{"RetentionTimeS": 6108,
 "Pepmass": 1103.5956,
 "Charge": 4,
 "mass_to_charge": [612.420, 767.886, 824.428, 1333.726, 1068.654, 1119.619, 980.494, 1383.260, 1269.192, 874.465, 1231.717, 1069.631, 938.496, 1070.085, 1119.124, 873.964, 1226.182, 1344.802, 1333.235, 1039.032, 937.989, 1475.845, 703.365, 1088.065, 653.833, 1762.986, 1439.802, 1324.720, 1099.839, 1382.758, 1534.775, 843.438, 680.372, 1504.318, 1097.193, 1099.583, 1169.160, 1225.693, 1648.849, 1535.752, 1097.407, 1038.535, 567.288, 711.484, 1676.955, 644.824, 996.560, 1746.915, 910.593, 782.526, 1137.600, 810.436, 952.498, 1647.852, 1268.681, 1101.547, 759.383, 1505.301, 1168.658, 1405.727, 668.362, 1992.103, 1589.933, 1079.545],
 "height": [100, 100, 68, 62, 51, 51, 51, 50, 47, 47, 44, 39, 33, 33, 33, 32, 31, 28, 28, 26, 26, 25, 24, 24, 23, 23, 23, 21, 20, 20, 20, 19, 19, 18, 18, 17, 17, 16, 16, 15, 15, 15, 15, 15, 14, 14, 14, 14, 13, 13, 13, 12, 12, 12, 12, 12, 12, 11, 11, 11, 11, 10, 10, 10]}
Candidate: LSTQHLYHPTQVEIVQSNVVFDISSLMLYGTQAVPVRLK
ID confidence: 0.99
Mods: none; Elemental formula: C200H320N52O58S; Theoretical neutral mass: 4410.3410 Da; Matched intensity: 79%; Taxon: Homo sapiens; Measured neutral mass: 4410.353 Da; Stretches of unproven order: L1-H5, P9-Q11, S17-N18, F21-I23, S24-L26, G30-T31, P35-K39
Matched peaks:
612.420  y5
711.484  y6
782.526  y7
910.593  y8
1068.654  y10
1231.717  y11
1344.802  y12
1475.845  y13
1762.986  y16
1119.124  y20++
1168.658  y21++
1269.192  y23++
1333.235  y24++
1382.758  y25++
567.288  b5
680.372  b6
843.438  b7
980.494  b8
653.833  b11++
1405.727  b12
703.365  b12++
1534.775  b13
767.886  b13++
1647.852  b14
824.428  b14++
1746.915  b15
873.964  b15++
937.989  b16++
1038.535  b18++
1088.065  b19++
1137.600  b20++
1324.720  y24-NH3++
644.824  b11-H2O++
1079.545  b19-NH3++
952.498  a8
668.362  int PTQVEI
874.465  b15++ isotope
938.496  b16++ isotope
1039.032  b18++ isotope
1119.619  y20++ isotope
1169.160  y21++ isotope
1333.726  y24++ isotope
1383.260  y25++ isotope
1648.849  b14 isotope

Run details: The sample material stems from Homo sapiens. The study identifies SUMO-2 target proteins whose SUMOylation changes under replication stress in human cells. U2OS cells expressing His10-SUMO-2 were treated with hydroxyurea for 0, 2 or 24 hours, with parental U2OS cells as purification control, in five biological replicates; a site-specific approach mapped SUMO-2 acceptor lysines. Protease used: trypsin. Tandem mass spectra were obtained by HCD.